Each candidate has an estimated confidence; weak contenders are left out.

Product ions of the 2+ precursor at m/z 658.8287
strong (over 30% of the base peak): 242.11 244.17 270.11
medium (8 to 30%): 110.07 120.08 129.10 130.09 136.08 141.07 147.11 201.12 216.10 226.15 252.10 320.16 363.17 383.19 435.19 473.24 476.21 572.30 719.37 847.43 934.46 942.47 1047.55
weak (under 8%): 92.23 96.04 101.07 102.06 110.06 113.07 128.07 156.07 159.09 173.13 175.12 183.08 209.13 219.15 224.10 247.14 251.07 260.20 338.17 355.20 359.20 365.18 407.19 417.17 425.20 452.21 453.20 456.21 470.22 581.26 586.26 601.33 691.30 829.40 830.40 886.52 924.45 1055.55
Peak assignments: [(147.11, "y_1"), (244.17, "y_2"), (359.20, "y_3"), (473.24, "y_4"), (572.30, "y_5"), (719.37, "y_6"), (847.43, "y_7"), (934.46, "y_8"), (1047.55, "y_9"), (156.07, "b_1"), (270.11, "b_2"), (383.19, "b_3"), (470.22, "b_4"), (129.10, "y_1-18"), (130.09, "y_1-17"), (226.15, "y_2-18"), (456.21, "y_4-17"), (830.40, "y_7-17"), (252.10, "b_2-18"), (365.18, "b_3-18"), (452.21, "b_4-18"), (453.20, "b_4-17"), (128.07, "a_1"), (242.11, "a_2"), (355.20, "a_3"), (173.13, "int. LS-28"), (201.12, "int. LS"), (216.10, "int. SQ"), (219.15, "int. FV-28"), (247.14, "int. FV"), (363.17, "int. SQF"), (101.07, "imm(Q)"), (102.06, "imm(E)"), (120.08, "imm(F)")]
Likeliest peptide: [Delta:H(2)C(2)]-ENLSQFVNDPK (confidence 90%)
Mods: an acetaldehyde adduct on the N-terminus
Monoisotopic mass: 1315.6408 Da
Bonds covered: 10 of 10
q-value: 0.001
Protein match: Larval serum protein 1 gamma chain (Lsp1gamma, P11997)
Neutral mass: 1315.643 Da
Residues whose order the peaks leave open: none

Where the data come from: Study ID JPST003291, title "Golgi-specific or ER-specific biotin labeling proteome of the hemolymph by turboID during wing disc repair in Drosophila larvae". Origin (species): Drosophila melanogaster. Sample details: material: larval hemolymph; genotype: fat body Mgat2-V5-TurboID (Golgi-targeted); treatment: wing disc ablation. The proteins had been digested by trypsin. The spectra come from Q Exactive, and fragmentation was by HCD.